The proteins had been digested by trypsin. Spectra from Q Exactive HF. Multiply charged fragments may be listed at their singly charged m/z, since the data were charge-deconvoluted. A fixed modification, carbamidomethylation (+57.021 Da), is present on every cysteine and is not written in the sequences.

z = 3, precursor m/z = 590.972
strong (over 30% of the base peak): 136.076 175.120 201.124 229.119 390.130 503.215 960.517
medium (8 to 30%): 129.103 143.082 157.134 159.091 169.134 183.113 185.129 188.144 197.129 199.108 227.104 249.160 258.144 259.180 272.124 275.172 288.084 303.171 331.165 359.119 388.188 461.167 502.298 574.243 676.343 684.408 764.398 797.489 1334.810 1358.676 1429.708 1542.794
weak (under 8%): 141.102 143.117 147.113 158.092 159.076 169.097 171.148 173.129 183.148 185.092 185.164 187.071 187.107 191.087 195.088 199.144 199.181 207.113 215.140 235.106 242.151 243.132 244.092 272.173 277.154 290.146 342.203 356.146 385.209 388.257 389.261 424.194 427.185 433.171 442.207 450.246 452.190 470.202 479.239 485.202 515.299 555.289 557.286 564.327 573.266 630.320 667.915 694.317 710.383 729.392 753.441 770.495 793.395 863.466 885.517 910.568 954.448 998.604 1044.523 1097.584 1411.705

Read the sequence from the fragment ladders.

Precursor at m/z 590.972 and 3+, hence neutral mass 1769.894 Da.

y ions: C-terminus first, starting mass water plus a proton (19.018):
y1 175.120: +156.102 = R
y2 290.146: +115.026 = D
y4 502.298: +212.152 = perhaps L/I + V (order unknown)
y6 764.398: +262.100 = perhaps D + F, or M + M (order unknown)
y7 863.466: +99.068 = V
y8 960.517: +97.051 = P
y9 1097.584: +137.067 = H
y? 1358.676: +261.092 = perhaps C(+57.02) + T, or F + N, or M(+15.99) + N (order unknown)
y? 1429.708: +71.032 = A
y? 1542.794: +113.086 = L/I
From: last y ion; to: whole peptide (MH+); difference: 228.11 = perhaps D + L/I, or E + V, or M + P (order unknown)

The b series goes from the N-terminus, and its starting value is a proton (1.007):
b2 229.119: +228.112 = perhaps D + L/I, or E + V, or M + P (order unknown)
b3 342.203: +113.084 = L/I

Result: {228.112}LA{261.092}HPV{262.100}{212.152}DR, incomplete where a mass is shown. I and L are not distinguished.

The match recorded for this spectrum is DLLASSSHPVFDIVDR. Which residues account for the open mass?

The gap of 228.112 is DL, calculated 228.111.
The gap of 261.092 is SSS, calculated 261.096.
The gap of 262.100 is FD, calculated 262.095.
The gap of 212.152 is IV, calculated 212.152.
Whole peptide: calculated 1769.895 Da, measured 1769.894.

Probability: 0.99
Assigned peaks:
158.092,y1-17
175.120,y1
201.124,a2
229.119,b2
290.146,y2
342.203,b3
502.298,y4
764.398,y6
863.466,y7
960.517,y8
1097.584,y9
1358.676,y12
1411.705,y13-18
1429.708,y13
1542.794,y14